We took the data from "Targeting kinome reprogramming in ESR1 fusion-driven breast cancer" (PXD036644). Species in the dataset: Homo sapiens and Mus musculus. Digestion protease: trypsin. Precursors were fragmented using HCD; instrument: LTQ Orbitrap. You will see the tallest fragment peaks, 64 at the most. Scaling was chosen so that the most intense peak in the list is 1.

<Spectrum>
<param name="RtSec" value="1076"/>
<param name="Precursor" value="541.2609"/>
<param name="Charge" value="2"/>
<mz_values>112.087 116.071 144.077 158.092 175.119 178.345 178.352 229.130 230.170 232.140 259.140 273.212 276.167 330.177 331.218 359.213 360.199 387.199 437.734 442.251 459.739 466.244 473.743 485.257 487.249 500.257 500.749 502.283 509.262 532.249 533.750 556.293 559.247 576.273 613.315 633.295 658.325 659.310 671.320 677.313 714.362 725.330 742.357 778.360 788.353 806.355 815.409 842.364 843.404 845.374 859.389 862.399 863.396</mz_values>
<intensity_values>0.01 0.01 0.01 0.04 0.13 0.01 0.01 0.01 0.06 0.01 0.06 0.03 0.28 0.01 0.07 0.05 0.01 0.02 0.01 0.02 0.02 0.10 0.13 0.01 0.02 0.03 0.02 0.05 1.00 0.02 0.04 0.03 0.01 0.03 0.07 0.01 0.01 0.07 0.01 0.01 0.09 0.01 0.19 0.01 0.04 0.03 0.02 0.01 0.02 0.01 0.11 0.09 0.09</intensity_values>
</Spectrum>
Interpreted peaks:
y1 +R 175.119
y2 +T 276.167
y5 +NGE 576.273
b1 +[TMT6plex]-E 359.213
b4 +M[Oxidation]NG 677.313
b5 +E 806.355
y1-17 158.092
y2-17 259.140
y3-18 387.199
y5-17 559.247
y6-64 659.310
b2-64 442.251
b3-64 556.293
b4-64 613.315
b5-64 742.357
b5-18 788.353
b6-64 843.404
a1 331.218
a5 778.360
prec-64(2+) 509.262
immonium R-17 112.087
tag ion 230.170
Peptide: [TMT6plex]-EM[Oxidation]NGETR, probability 99%
Molecular formula: C39[13C]4H73N12[15N]O17S
Monoisotopic mass: 1080.5073 Da
Error: -0.0 ppm
Intensity explained: 69%
Backbone bonds with an ion: 5 of 6
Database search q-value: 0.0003
From protein: Nucleolar RNA helicase 2 (DDX21, Q9NR30)
Precursor neutral mass: 1080.507 Da